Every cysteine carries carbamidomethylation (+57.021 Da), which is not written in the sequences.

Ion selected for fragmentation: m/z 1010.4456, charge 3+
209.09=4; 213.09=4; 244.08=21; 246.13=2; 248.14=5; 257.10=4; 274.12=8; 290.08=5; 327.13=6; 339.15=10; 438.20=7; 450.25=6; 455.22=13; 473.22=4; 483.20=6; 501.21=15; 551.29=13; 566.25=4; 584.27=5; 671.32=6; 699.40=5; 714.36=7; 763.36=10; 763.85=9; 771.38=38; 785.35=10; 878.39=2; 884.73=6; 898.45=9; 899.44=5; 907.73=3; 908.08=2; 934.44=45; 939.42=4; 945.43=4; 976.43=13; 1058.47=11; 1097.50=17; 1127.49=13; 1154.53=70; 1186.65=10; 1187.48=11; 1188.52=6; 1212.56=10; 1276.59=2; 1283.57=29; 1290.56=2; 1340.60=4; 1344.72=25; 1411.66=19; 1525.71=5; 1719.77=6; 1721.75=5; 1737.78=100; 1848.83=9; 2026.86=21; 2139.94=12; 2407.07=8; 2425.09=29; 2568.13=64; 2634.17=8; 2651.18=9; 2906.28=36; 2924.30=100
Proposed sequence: unassigned

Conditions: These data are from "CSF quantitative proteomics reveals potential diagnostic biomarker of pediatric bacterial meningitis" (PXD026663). The biological material was derived from Homo sapiens. CSF 50 ul, RapigestSF denaturation, DTT reduction, IAM alkylation, overnight trypsin digestion, desalting; nanoLC (EASY-nLC 1000) Q Exactive Plus, 120 min gradient, DDA HCD. Experimental condition: material: cerebrospinal fluid. Proteolysis was carried out with trypsin. The software merged each recognised isotope cluster into one peak at charge 1.